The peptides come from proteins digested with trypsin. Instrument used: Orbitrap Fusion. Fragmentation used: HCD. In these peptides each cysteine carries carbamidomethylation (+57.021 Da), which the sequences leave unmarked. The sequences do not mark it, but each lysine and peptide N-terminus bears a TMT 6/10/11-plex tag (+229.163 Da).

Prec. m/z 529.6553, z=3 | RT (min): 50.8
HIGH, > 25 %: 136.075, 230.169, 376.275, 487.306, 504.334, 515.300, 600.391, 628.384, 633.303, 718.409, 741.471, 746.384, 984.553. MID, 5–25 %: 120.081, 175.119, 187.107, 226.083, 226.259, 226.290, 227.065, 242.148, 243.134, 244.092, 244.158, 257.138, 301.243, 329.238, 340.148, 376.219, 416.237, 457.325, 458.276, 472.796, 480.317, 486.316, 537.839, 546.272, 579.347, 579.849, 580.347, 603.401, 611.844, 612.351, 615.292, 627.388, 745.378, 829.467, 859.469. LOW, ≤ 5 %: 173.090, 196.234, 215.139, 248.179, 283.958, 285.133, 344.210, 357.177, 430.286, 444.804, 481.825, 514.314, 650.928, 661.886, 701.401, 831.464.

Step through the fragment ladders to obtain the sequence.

Taking the precursor at m/z 529.6553 with its charge of 3+, we get a neutral mass of 1585.944 Da.

Starting from water plus a proton (19.018), the y series reads from the C-terminus:
y1 376.275: +357.257 = K(+229.16)
y2 504.334: +128.059 = Q
y3 603.401: +99.067 = V
From: last y ion; to: whole peptide (MH+); difference: 983.55 = residues not identified by this step

Stepping through the b ions from the N-terminus, beginning from a proton (1.007):
b1 329.238: +328.231 = V with the terminal +229.16
b2 458.276: +129.038 = E
b3 515.300: +57.024 = G
b4 628.384: +113.084 = L/I
b5 741.471: +113.087 = L/I
b7 984.553: +243.082 = tentatively D + Q, or E + N, or G + W, order unknown
Delta (MH+ - H2O - last b): 584.39 = residues not identified by this step

Putting the steps together: VEGLL(243.082 Da)VQK. This is not a full sequence. L is written for L/I.

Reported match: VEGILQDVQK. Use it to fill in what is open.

Gap 243.082 -> QD (243.086)
Whole peptide: calculated 1585.945 Da, measured 1585.944.

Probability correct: 0.99
Assigned peaks:
| m/z | ion |
|---|---|
| 230.169 | whole tag |
| 242.148 | LQ internal |
| 244.092 | QD internal |
| 244.158 | y2-NH3 2+ |
| 301.243 | a1 |
| 329.238 | b1 |
| 357.177 | LQD internal |
| 376.275 | y1 |
| 430.286 | a2 |
| 458.276 | b2 |
| 487.306 | a3 |
| 504.334 | y2 |
| 515.300 | b3 |
| 600.391 | a4 |
| 603.401 | y3 |
| 628.384 | b4 |
| 701.401 | y4-NH3 |
| 741.471 | b5 |
| 829.467 | y5-NH3 |
| 984.553 | b7 |